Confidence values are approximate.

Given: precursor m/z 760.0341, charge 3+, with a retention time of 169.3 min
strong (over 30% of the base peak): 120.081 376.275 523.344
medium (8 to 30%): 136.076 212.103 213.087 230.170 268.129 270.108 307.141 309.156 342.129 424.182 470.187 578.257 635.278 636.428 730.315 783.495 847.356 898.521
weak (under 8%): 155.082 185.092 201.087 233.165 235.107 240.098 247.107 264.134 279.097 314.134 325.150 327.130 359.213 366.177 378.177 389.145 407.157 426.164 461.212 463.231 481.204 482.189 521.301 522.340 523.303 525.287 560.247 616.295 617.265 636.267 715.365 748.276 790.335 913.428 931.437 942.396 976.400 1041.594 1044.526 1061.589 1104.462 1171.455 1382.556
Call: [+42.0106]-AGPGPGPGDPDEQYDFLFK[+229.1629] (0.90)
Mods: acetylation on the N-terminus and a TMT 6/10/11-plex tag on K19
Elemental formula: C102[13C]4H149N22[15N]O33
Intensity explained: 76%
Bond coverage: 8 of 18
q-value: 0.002
Source protein: Ras-related protein Rab-43 (RAB43, Q86YS6)
Protein's organism: Homo sapiens
Neutral mass: 2277.080 Da
Residues whose order the peaks leave open: A1-P3, P5-Q13
Annotated peaks:
120.081  imm F
136.076  imm Y
155.082  int(GP)
185.092  int(DP-CO)
212.103  int(GPG)
213.087  int(DP)
230.170  whole tag
268.129  b3
270.108  int(PGD)
279.097  int(YD)
307.141  b4-H2O
309.156  int(GPGP)
325.150  b4
327.130  int(GPGD)
342.129  int(PDE)
376.275  y1
407.157  int(QYD)
424.182  int(PGPGD)
426.164  int(YDF)
461.212  b6-H2O
463.231  int(PGPGPG)
470.187  int(PDEQ)
482.189  int(PGDPD)
523.344  y2
636.428  y3
730.315  b9-H2O
748.276  int(PDEQYD)
783.495  y4
898.521  y5
942.396  b11-H2O
1061.589  y6

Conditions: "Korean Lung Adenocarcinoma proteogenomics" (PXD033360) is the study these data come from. Species: Homo sapiens. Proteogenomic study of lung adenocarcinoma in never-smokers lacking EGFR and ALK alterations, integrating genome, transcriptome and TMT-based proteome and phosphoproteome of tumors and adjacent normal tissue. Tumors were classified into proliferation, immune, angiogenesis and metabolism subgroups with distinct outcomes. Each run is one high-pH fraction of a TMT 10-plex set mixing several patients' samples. Protease for the digest: trypsin. The mass spectrometer used was Q Exactive, with HCD as the fragmentation method.